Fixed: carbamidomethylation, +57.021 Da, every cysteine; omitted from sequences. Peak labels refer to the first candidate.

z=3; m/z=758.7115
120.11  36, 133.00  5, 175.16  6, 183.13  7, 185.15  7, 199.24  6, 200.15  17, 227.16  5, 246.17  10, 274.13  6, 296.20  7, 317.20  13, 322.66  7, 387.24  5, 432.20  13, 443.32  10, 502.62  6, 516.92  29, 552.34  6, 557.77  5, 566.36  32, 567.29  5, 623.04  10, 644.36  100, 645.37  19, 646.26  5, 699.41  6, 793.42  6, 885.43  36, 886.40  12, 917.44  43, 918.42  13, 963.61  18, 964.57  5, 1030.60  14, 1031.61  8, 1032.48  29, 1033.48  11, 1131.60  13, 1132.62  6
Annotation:
- y1, 175.16
- y2, 246.17
- y3, 317.20
- y4, 432.20
- y5^2, 274.13
- y6, 644.36
- y6^2, 322.66
- y8, 917.44
- y9, 1030.60
- b6, 699.41
- b8, 885.43
- b8^2, 443.32
- b9, 1032.48
- b9^2, 516.92
- b10, 1131.60
- b11^2, 623.04
- b10^2 or b5-H2O, 566.36
- imm F, 120.11
- y6 iso1, 645.37
- b8 iso1, 886.40
- y8 iso1, 918.42
- y9 iso1, 1031.61
- b9 iso1, 1033.48
- b10 iso1, 1132.62
Top candidate: REAINDADFVILCLPDDAAR
ID confidence: 0.99
Not ruled out: none
Elemental formula: C97H156N28O33S; Calculated monoisotopic mass: 2273.1110 Da; Share of listed intensity explained: 80%; Order taken from the database: R1-D6, A7-D8, C13-L14

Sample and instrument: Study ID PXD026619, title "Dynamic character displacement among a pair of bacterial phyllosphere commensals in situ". Species in the dataset: Rhizobium sp. Leaf68 and Sphingomonas sp. Leaf257. Digestion of the proteins employed trypsin. Instrument and fragmentation method: Orbitrap Fusion, HCD. Fragment m/z values are accurate only to about 0.5.